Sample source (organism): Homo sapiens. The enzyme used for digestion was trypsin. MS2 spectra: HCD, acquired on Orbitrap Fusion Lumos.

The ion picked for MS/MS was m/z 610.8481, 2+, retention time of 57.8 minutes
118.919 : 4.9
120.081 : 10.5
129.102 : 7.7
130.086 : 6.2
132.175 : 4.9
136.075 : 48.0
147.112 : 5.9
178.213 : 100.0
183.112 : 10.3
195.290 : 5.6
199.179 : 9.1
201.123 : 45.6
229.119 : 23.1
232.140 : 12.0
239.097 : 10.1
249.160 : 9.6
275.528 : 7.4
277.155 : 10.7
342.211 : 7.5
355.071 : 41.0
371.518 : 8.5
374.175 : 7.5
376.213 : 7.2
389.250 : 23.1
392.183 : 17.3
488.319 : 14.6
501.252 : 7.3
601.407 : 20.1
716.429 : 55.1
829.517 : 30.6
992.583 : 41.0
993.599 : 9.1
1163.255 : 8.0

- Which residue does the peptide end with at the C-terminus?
  Lysine (K)

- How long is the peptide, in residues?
  The peptide is 9 residues long.

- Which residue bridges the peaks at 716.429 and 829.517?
  Gap 113.088: leucine or isoleucine (L/I), residue mass 113.084.

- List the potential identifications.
  EVYLDLVK[+114.0429]K (secure)

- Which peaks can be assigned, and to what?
  147.112 [y1]; 389.250 [y2]; 488.319 [y3]; 601.407 [y4]; 716.429 [y5]; 829.517 [y6]; 992.583 [y7]; 229.119 [b2]; 392.183 [b3]; 129.102 [y1-H2O]; 130.086 [y1-NH3]; 374.175 [b3-H2O]; 201.123 [a2]; 249.160 [internal YL-CO]; 277.155 [internal YL]; 136.075 [imm. Y]

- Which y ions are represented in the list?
  y1, y2, y3, y4, y5, y6 and y7.

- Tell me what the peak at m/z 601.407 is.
  The identity of the m/z 601.407 peak is y4: the last 4 residues (LVKK), charge 1+.

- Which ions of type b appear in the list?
  b2 and b3.

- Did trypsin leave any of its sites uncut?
  Zero.